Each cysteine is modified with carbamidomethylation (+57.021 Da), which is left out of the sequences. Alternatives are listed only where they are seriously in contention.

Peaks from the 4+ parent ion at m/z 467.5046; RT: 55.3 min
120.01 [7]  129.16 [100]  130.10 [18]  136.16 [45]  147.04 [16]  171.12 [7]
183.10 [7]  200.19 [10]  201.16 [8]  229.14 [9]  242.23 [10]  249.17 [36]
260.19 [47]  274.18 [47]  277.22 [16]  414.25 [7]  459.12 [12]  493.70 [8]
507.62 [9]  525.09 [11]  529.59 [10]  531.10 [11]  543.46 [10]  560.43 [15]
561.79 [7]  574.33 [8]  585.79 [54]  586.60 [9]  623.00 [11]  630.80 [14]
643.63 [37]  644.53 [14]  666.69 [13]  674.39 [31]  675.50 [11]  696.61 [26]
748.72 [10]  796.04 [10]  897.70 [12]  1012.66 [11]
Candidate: LYAKFEEALKNGAGDLK, probability 99%
Molecular formula: C85H135N21O26; Error: +0.3 ppm; Intensity explained: 61%; Cleavages seen: 10 of 16; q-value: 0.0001; Neutral mass: 1865.989 Da
Peak labels:
| m/z | ion |
|---|---|
| 120.01 | imm. F |
| 129.16 | y_1-H2O+ |
| 136.16 | imm. Y |
| 147.04 | y_1+ |
| 242.23 | y_2-H2O+ |
| 249.17 | a_2+ |
| 260.19 | y_2+ |
| 277.22 | b_2+ |
| 414.25 | y_4-H2O+ |
| 493.70 | y_10++ |
| 507.62 | y_14+++ |
| 560.43 | y_6+ |
| 574.33 | b_16+++ |
| 585.79 | y_16+++ |
| 623.00 | y_12++ |
| 674.39 | y_7+ |
| 675.50 | y_7+ 13C |
| 696.61 | y_13++ |

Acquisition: Sample species: Methylorubrum extorquens PA1. Recorded for this sample: strain: PA1; material: bacterial cells. The digestion used trypsin. MS2 spectra: HCD, acquired on Orbitrap Fusion. MS2 resolution: low (0.5 m/z tolerance).